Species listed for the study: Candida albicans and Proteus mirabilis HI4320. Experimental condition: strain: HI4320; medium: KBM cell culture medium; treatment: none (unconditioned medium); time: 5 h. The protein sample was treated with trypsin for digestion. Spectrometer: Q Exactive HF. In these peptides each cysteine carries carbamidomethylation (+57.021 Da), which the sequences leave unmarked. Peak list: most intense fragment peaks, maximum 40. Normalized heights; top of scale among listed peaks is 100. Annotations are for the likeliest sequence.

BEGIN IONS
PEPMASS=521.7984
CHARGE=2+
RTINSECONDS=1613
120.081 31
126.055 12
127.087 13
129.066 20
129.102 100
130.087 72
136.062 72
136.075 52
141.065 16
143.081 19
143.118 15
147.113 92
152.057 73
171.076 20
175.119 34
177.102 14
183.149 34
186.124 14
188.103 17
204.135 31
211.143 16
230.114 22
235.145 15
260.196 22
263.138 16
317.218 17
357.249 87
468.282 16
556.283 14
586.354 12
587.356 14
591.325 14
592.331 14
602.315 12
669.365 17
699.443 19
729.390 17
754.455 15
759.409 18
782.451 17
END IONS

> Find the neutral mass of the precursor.
1041.582 Da, the result of (m/z minus 1.00728) times 2.

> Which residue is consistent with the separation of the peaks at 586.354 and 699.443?
The observed gap, 113.089, agrees with the residue mass of leucine or isoleucine (L/I), 113.084.

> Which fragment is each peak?
147.113: y1 +K
260.196: y2 +I
357.249: y3 +P
586.354: y5 +TQ
699.443: y6 +L
129.102: y1-H2O
130.087: y1-NH3
468.282: y4-NH3
188.103: a2

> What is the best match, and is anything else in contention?
NTQLTQPIK, probability 99%

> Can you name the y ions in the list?
y1, y2, y3, y5 and y6.

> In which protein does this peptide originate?
Membrane protein (PMI2838, B4EZ78, Proteus mirabilis), residues 13 to 21.